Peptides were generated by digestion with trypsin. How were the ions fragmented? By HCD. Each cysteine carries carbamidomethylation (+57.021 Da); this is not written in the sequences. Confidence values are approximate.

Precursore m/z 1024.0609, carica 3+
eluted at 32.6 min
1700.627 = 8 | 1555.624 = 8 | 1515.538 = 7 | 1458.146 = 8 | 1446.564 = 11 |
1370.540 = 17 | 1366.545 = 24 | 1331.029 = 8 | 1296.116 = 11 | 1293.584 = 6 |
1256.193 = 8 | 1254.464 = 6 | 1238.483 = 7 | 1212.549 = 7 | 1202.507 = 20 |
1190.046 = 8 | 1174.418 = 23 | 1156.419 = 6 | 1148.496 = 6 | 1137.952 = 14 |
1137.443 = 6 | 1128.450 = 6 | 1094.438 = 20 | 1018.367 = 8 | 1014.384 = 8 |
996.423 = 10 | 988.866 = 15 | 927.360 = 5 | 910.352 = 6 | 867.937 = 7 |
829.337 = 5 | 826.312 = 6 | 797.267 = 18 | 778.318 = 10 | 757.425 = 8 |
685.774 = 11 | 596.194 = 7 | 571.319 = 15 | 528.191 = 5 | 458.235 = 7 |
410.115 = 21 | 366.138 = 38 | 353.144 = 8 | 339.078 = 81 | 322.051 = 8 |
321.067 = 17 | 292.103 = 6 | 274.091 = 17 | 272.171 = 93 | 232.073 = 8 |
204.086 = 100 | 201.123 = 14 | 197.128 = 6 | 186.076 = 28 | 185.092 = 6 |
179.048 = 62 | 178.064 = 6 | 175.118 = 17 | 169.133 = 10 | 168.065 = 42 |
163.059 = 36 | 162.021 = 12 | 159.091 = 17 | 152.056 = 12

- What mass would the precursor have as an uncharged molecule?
  M = (m/z − 1.00728) × 3 = 3069.161 Da.

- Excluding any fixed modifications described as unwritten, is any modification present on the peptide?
  None to report.

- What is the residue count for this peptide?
  It has 27 residues.

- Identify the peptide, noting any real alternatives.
    DIGCDQHTSCPVGQTCCPSLGGSWACC, probability 0.99

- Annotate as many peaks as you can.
  179.048 (y1) | 339.078 (y2) | 410.115 (y3) | 596.194 (y4) | 797.267 (y7) | 910.352 (y8) | 1094.438 (y10) | 1254.464 (y11) | 1515.538 (y13) | 1700.627 (y15) | 826.312 (b7) | 927.360 (b8) | 1014.384 (b9) | 1174.418 (b10) | 1370.540 (b12) | 685.774 (b12^2) | 1555.624 (b14) | 778.318 (b14^2) | 988.866 (b17^2) | 1137.443 (b20^2) | 1331.029 (b24^2) | 1366.545 (b25^2) | 1446.564 (b26^2) | 321.067 (y2-18) | 1156.419 (b10-18) | 1128.450 (b20-18^2) | 201.123 (a2) | 169.133 (int PV-28) | 185.092 (int PS) | 197.128 (int PV) | 232.073 (int AC) | 159.091 (immonium W) | 1137.952 (b20^2 M+1)

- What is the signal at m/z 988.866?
  It is b17^2 at m/z 988.866: the first 17 residues (DIGCDQHTSCPVGQTCC), charge 2+.

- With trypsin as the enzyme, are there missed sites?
  No missed cleavages.